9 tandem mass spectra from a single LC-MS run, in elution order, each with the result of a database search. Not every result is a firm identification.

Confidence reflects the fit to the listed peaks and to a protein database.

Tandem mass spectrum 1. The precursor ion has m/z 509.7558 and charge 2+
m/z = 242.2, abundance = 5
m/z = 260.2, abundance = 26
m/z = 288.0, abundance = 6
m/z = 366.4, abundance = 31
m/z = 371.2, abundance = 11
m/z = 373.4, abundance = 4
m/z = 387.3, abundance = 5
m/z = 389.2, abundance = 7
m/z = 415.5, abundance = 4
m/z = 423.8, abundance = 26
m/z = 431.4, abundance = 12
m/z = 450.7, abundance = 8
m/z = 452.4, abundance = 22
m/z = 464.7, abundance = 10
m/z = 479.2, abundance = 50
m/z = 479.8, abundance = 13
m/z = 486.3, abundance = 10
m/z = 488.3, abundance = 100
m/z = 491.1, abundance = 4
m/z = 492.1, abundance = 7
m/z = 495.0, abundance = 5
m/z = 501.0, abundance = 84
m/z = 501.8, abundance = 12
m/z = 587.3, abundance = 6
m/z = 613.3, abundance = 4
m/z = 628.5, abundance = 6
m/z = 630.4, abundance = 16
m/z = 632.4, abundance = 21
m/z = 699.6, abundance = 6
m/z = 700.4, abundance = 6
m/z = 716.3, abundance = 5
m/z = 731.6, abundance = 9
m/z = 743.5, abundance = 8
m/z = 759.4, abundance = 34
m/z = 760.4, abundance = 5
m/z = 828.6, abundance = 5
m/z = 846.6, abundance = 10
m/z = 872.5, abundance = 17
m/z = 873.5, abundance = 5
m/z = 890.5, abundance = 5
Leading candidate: [+43.0058]-EDVKDELK
Probability: 90%
Also possible: none in contention
Explained intensity: 54%; Species: Bacillus subtilis
What each peak is: precursor-H2O++ (501.0); b6 (759.4); y6++ (366.4); y2 or a2 (260.2); y7++ (423.8); y5 (632.4); b7 (872.5); b5 (630.4); y3-H2O or b6-H2O++ (371.2); y7 (846.6); y4-H2O (486.3); y6 (731.6); y3 (389.2); b2 (288.0); b6 isotope (760.4); y7-H2O (828.6); y2-H2O (242.2); b7 isotope (873.5); b3 (387.3); b5-NH3 (613.3)

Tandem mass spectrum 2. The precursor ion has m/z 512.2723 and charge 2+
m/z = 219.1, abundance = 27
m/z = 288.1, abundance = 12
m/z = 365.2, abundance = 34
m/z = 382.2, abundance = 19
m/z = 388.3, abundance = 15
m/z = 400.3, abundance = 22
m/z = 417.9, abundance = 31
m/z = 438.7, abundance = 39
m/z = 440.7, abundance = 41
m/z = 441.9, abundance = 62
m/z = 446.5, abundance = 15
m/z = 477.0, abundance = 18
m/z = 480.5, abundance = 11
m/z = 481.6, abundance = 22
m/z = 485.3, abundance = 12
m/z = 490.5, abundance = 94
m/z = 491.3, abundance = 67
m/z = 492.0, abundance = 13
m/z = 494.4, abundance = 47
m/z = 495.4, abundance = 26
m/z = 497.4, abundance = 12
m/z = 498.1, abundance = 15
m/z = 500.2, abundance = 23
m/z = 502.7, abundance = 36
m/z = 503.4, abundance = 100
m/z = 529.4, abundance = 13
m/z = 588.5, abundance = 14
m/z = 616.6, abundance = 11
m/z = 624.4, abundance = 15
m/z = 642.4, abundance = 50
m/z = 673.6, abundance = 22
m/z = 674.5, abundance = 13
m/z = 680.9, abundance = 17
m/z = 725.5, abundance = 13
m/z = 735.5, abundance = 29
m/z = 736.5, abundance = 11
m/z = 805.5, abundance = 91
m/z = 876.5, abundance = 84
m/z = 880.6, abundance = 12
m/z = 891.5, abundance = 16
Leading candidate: [+57.0215]-KLTELYAE
Probability: 60%
Also possible: none in contention
What each peak is: precursor-H2O++ (503.4); b6 (805.5); b7 (876.5); b5 (642.4); y2 (219.1); b3 (400.3); y3 (382.2); y5 (624.4); b4 (529.4); y6 (725.5)

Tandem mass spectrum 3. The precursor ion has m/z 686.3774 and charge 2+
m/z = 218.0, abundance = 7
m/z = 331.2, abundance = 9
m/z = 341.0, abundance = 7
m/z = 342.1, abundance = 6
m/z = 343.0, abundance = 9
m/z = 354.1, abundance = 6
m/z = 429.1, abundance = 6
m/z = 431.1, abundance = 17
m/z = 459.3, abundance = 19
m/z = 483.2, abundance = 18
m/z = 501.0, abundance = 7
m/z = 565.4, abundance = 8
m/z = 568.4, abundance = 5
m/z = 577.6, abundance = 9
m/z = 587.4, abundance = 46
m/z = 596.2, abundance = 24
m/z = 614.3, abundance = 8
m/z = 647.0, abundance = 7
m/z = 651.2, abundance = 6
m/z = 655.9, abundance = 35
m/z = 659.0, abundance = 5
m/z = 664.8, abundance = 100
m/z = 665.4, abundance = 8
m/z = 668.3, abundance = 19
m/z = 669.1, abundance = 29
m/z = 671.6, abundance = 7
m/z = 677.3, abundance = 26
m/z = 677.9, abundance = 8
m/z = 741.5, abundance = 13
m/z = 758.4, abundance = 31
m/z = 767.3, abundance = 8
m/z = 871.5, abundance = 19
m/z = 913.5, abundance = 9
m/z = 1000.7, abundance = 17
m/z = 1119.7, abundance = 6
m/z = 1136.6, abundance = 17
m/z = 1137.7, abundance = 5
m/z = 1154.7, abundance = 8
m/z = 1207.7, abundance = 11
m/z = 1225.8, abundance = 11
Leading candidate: ELEELK[+43.0058]QQLAK
Probability: 90%
Also possible: none in contention
Explained intensity: 51%; Species: Bacillus subtilis
What each peak is: y5 (587.4); y6 (758.4); precursor-H2O++ (677.3); b5-H2O (596.2); y4 (459.3); y7 (871.5); b4-H2O (483.2); y8 (1000.7); b9-H2O (1136.6); y6-NH3 (741.5); b10-H2O (1207.7); b10 (1225.8); b7 (913.5); y3 (331.2); b5 (614.3); y9++ (565.4); b9 (1154.7); y8++ (501.0); y2 (218.0); b3-H2O (354.1)

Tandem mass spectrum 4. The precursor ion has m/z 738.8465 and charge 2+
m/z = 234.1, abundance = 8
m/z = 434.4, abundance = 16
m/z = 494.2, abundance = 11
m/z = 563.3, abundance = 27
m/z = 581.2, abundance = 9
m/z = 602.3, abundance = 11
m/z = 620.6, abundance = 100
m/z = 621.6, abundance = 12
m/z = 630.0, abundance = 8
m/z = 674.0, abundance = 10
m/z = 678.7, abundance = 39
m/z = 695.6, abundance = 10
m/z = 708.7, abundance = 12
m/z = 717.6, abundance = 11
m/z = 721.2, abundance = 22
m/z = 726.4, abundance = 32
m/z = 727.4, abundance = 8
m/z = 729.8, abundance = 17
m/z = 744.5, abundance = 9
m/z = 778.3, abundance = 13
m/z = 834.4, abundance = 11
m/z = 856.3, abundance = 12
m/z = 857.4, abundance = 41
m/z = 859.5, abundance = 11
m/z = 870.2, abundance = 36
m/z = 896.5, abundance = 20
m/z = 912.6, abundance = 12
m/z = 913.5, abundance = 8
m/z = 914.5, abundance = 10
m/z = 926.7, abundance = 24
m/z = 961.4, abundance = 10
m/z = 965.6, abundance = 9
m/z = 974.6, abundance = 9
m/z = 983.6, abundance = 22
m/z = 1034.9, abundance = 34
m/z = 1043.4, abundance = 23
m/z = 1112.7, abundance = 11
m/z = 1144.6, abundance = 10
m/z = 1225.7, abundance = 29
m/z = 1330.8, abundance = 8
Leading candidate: [+43.0058]-SYAESYLGETVSK
Probability: 90%
Also possible: none in contention
Explained intensity: 56%; Species: Bacillus subtilis
What each peak is: y6 (620.6); b7 (857.4); b11-H2O (1225.7); b5-H2O or y5 (563.3); b9 (1043.4); y9 (983.6); y8 (896.5); precursor-H2O++ (729.8); y4 (434.4); y6 isotope (621.6); y6-H2O (602.3); y10 (1112.7); b4 (494.2); b8 (914.5); y12++ (674.0); b10 (1144.6); y9-H2O (965.6); b6 (744.5); b5 (581.2); y2 (234.1); b12 (1330.8)

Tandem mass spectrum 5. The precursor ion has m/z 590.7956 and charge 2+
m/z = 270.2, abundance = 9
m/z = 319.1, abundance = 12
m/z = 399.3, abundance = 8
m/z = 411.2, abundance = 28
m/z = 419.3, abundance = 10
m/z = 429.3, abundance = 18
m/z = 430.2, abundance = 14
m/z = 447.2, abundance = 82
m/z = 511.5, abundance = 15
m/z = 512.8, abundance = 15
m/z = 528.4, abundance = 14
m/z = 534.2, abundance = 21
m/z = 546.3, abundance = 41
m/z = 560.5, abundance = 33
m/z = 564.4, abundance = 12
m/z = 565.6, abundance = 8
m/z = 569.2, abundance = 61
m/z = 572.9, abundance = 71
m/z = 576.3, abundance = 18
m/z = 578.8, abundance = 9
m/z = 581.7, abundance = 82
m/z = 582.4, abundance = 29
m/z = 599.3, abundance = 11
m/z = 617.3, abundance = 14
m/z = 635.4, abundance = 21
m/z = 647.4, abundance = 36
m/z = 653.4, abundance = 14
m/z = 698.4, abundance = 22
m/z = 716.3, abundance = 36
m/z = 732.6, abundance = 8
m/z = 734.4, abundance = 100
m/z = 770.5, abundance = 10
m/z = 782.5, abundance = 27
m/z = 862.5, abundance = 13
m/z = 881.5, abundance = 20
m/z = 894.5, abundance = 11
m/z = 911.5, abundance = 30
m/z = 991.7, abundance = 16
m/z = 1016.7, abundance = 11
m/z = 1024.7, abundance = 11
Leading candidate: [+43.0058]-DIVYAEKDGK
Probability: 80%
Also possible: none in contention
What each peak is: b6 (734.4); precursor-H2O++ (581.7); y4 (447.2); y6 (647.4); b6-H2O (716.3); b4 (534.2); y5 (576.3); y4-H2O (429.3); b7 (862.5); y3 (319.1)

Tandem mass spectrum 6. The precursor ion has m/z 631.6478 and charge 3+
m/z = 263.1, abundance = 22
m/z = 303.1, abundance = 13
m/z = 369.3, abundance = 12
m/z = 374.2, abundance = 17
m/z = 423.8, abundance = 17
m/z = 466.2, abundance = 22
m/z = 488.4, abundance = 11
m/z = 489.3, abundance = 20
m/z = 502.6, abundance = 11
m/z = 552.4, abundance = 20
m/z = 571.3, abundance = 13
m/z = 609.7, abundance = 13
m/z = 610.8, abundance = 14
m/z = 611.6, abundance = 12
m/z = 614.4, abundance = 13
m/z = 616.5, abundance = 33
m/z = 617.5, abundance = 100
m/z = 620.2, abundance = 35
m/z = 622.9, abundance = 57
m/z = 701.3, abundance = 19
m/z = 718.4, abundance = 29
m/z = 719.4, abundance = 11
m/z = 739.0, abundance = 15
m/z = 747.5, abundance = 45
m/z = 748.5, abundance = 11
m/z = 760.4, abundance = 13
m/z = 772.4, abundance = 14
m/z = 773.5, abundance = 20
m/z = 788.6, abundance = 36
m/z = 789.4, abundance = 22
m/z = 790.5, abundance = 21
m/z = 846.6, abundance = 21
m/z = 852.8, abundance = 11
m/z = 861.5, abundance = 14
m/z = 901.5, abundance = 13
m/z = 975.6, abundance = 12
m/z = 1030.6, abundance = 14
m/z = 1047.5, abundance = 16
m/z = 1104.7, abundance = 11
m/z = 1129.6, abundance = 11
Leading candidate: [+43.0058]-RQENFAEEVMNQVKK
Probability: 80%
Also possible: none in contention
What each peak is: y6 (747.5); y5 (616.5); b5 (718.4); y7 (846.6); b5-NH3 (701.3); y7++ (423.8); b8 (1047.5); b6-NH3 (772.4); b12++ (760.4); b4 (571.3); y8 (975.6); y6 isotope (748.5); b9-NH3 (1129.6); y8++ (488.4); y9 (1104.7); b5 isotope (719.4)

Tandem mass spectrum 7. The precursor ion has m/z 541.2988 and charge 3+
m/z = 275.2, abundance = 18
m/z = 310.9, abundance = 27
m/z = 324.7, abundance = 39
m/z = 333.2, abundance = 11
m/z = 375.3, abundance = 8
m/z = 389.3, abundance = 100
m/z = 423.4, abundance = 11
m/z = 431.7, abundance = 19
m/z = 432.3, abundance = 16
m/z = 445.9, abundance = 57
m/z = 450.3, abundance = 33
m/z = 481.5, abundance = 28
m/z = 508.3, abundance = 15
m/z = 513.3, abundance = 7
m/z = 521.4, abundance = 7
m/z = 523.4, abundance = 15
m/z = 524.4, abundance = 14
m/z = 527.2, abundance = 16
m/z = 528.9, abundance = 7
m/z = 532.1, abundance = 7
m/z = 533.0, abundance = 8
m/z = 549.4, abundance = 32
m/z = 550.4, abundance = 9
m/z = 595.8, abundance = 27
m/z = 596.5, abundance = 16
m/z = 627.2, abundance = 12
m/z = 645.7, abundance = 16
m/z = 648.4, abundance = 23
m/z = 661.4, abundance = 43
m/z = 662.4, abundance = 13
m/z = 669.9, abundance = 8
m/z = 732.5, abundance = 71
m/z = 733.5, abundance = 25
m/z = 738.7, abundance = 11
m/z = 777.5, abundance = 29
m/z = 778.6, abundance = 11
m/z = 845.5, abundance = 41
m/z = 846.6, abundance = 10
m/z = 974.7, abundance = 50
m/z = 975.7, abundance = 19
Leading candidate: [+43.0058]-LRHVVEIANDVWK
Probability: 80%
Also possible: none in contention
What each peak is: b6++ (389.3); y6 (732.5); b7++ (445.9); y8 (974.7); y5 (661.4); y7 (845.5); b5++ (324.7); b3 (450.3); b4 (549.4); b6 (777.5); b8++ (481.5); b10++ (595.8); b5 (648.4); y8 isotope (975.7); b4++ (275.2); y3 (432.3); b11++ (645.7); y5 isotope (662.4); b12++ (738.7); y2 (333.2); b6 isotope (778.6); y7++ (423.4); y7 isotope (846.6); b4 isotope (550.4); a4 (521.4)

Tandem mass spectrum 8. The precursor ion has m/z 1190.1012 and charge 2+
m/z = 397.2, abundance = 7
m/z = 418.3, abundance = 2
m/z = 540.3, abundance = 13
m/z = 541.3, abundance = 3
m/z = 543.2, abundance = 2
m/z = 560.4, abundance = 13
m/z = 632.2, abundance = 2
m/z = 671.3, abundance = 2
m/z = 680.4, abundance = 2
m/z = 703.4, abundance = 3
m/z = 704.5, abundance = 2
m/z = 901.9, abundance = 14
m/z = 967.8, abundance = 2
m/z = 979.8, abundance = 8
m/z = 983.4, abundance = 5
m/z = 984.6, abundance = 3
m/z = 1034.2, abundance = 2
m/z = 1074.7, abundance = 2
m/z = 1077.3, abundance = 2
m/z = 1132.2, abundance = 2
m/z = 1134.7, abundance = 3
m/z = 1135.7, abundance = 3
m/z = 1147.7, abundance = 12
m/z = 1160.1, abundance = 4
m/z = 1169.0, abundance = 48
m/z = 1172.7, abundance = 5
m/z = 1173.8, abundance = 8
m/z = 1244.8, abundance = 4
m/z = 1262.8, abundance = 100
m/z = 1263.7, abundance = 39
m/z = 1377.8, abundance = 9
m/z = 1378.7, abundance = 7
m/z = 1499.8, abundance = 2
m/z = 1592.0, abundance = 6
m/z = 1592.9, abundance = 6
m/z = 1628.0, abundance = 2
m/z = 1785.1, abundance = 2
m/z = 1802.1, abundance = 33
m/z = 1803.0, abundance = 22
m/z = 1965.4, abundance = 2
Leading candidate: [+43.0058]-GNVTYPITIDPSVWIFDDRK
Probability: 35%
Also possible: none in contention
What each peak is: y10 (1262.8); y10 isotope (1263.7); y15 (1802.1); y15 isotope (1803.0); y15++ (901.9); b5-H2O (560.4); y9-H2O (1147.7); y11 (1377.8); y7 (979.8); y11 isotope (1378.7); b4-H2O (397.2); y13 (1592.0); y13 isotope (1592.9); y16++ (983.4); y10-H2O (1244.8); y5 (680.4); y10++ (632.2); y3 (418.3); y15-NH3 (1785.1)

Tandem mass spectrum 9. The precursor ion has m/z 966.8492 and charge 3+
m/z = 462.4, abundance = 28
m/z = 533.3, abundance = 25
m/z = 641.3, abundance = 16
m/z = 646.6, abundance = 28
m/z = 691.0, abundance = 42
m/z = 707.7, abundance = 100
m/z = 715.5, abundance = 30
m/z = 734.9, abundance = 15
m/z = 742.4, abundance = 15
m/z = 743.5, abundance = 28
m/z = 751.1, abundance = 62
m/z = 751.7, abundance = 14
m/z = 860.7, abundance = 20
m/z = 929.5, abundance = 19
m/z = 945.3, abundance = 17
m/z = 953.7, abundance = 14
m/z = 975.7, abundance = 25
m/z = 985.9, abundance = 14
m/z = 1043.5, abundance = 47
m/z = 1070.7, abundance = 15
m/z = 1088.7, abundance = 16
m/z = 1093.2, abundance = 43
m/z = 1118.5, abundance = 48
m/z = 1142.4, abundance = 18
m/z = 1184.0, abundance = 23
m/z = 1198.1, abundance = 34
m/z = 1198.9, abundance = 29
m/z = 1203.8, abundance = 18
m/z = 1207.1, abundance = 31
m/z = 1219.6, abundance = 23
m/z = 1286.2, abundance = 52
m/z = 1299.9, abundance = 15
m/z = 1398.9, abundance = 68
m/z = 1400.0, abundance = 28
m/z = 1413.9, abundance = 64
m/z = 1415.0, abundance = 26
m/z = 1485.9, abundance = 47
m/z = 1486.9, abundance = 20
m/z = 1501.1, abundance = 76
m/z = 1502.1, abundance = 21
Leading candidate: [+43.0058]-DGISAEVVDLRTVSPLDIDTIIASVEK
Probability: 50%
Also possible: none in contention
What each peak is: y13++ (707.7); y14 (1501.1); b13 (1398.9); y13 (1413.9); y14++ (751.1); y19++ (1043.5); b14 (1485.9); b13-H2O++ (691.0); y22++ (1207.1); b7 (715.5); y6 (646.6); b13 isotope (1400.0); b14++ (743.5); y4 (462.4); y13 isotope (1415.0); y5 (533.3); y9 (975.7); b23++ (1219.6); b22++ (1184.0); y14 isotope (1502.1); y8 (860.7); b14 isotope (1486.9); b9 (929.5); y21++ (1142.4); y11 (1203.8); y10 (1088.7); b12 or y12-NH3 (1299.9); b20++ or y10-H2O (1070.7); b18-H2O++ (953.7); y18++ (985.9)

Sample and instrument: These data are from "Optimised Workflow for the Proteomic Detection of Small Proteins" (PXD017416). This one is from Bacillus subtilis subsp. subtilis str. 168. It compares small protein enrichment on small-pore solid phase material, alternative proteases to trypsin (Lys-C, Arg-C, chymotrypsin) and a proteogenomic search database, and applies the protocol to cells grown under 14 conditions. The sample: strain: 168 trp+; material: cells; extract: Lys-C digest; method: LTQ Orbitrap Elite, CID. Digested with trypsin. Dissociation method: CID. MS2 resolution: low (0.5 m/z tolerance).